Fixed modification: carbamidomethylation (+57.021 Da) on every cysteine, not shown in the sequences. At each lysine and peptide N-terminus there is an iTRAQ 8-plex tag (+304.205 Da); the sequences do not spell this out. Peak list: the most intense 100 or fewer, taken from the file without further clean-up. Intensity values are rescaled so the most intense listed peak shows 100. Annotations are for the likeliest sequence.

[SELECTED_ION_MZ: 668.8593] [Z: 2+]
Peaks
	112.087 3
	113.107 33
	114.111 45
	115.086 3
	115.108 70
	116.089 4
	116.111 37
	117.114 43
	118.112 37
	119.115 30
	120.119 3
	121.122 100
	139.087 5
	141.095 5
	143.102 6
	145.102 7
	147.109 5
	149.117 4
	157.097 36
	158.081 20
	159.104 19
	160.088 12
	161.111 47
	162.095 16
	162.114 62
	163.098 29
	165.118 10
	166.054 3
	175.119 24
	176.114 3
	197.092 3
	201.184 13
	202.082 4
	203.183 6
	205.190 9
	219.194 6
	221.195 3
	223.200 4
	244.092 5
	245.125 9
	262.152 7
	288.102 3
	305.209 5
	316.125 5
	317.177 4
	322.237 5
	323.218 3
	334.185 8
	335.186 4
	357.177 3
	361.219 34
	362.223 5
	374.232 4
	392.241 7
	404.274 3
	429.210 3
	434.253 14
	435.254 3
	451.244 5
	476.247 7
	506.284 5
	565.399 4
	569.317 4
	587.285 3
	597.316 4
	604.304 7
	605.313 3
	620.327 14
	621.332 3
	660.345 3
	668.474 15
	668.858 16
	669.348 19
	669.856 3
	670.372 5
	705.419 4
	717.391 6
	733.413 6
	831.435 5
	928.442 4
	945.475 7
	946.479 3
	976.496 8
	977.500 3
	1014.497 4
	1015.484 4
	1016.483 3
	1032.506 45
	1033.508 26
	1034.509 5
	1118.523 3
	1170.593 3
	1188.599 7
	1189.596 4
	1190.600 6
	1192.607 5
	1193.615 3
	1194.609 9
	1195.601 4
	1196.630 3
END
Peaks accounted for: 175.12: y1 +R, 262.15: y2 +S, 361.22: y3 +V, 476.25: y4 +D, 604.30: y5 +Q, 717.39: y6 +L, 831.44: y7 +N, 945.48: y8 +N, 392.24: b1 +S, 506.28: b2 +N, 620.33: b3 +N, 733.41: b4 +L, 976.50: b6 +QD, 245.13: y2-NH3, 587.29: y5-NH3, 928.44: y8-NH3, 705.42: a4, 660.35: precursor-NH3²⁺, 668.86: precursor²⁺, 357.18: int. LQD, 112.09: imm. R-NH3, 113.11: tag reporter, 114.11: tag reporter, 115.11: tag reporter, 116.11: tag reporter, 117.11: tag reporter, 118.11: tag reporter, 119.12: tag reporter, 120.12: tag reporter, 121.12: tag reporter, 362.22: y3 iso1, 605.31: y5 iso1, 621.33: b3 iso1, 946.48: y8 iso1, 977.50: b6 iso1
Putative IDs:
* SNNLQDVSR | 99%
Modified residues: only the fixed ones | Formula: C47[13C]7H93N18[15N]O20 | Calculated mass: 1335.7049 Da | Mass error: -0.7 ppm | Explained intensity: 50% | Bond coverage: 8 of 8 | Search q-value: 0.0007

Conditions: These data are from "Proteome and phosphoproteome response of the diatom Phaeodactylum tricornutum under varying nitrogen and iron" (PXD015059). organism=Phaeodactylum tricornutum. Trypsin digestion, iTRAQ 8-plex labelling, fractionation, IMAC phosphopeptide enrichment for phospho runs, LC-MS/MS on LTQ Orbitrap Velos or Velos Pro. Recorded for this sample: material: cells. Protease for the digest: trypsin. Instrument = LTQ Orbitrap Velos.